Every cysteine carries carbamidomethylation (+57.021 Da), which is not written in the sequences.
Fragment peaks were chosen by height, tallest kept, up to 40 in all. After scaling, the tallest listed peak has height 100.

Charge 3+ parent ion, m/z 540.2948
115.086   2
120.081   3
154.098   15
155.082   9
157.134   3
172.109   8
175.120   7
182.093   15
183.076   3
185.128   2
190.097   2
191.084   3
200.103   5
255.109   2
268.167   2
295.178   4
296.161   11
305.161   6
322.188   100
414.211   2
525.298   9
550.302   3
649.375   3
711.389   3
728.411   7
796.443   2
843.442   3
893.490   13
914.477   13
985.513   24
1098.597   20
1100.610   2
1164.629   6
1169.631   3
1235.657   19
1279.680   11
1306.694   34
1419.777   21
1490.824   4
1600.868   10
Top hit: QALAADRPFVIDFR
Confidence: 99%
Mods: none | Chemical formula: C74H115N21O20 | Precursor mass error: -0.1 ppm | Explained intensity: 71% | Cleavages seen: 12 of 13 | Species: Streptomyces rimosus
What each peak is:
175.120	y1
322.188	y2
550.302	y4
649.375	y5
796.443	y6
893.490	y7
525.298	y8++
1164.629	y9
1235.657	y10
1306.694	y11
1419.777	y12
1490.824	y13
200.103	b2
305.161	y2-NH3
182.093	b2-H2O
183.076	b2-NH3
295.178	b3-H2O
296.161	b3-NH3
1279.680	b12-H2O
172.109	a2
157.134	internal-AL-CO
185.128	internal-AL
414.211	internal-AADR
120.081	Imm-F

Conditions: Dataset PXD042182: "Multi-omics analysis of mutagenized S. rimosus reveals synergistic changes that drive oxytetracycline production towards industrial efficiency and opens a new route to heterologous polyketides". Derived from Streptomyces rimosus subsp. rimosus. Conditions of this sample: material: cells. Cleavage enzyme: trypsin. For these measurements the instrument was Q Exactive HF. The peak lists were processed by MaxQuant, which moves fragments of known charge to their 1+ m/z.